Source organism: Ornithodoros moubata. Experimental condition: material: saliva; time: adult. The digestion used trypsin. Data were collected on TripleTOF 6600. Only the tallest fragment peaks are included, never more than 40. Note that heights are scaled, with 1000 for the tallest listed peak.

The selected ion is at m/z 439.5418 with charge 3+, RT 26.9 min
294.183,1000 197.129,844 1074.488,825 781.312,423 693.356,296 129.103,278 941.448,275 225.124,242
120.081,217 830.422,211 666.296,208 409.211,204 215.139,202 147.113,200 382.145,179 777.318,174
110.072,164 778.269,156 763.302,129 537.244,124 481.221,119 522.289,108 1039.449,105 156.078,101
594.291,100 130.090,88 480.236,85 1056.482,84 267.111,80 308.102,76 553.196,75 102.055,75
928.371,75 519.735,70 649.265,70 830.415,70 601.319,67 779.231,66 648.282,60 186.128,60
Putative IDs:
- ELDEHGNLDFK (firm)
Modified residues: none
Elemental formula: C57H85N15O21
Theoretical neutral mass: 1315.6044 Da
Explained intensity: 59%
Cleavages seen: 9 of 10
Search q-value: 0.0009
From protein: TEP1-F (Q8IT76)
Residues the ladder does not order: G6-N7
Fragment annotation: a1 (102.055) | imm. H (110.072) | imm. F (120.081) | y1-H2O (129.103) | y1 (147.113) | a2 (215.139) | b2-H2O (225.124) | internal EH (267.111) | y2 (294.183) | y3 (409.211) | y8^2+ (480.236) | y4 (522.289) | y10^2+ (594.291) | y6 (693.356) | b7-H2O (777.318) | y7 (830.415) | y8-H2O (941.448) | y9-H2O (1056.482) | y9 (1074.488)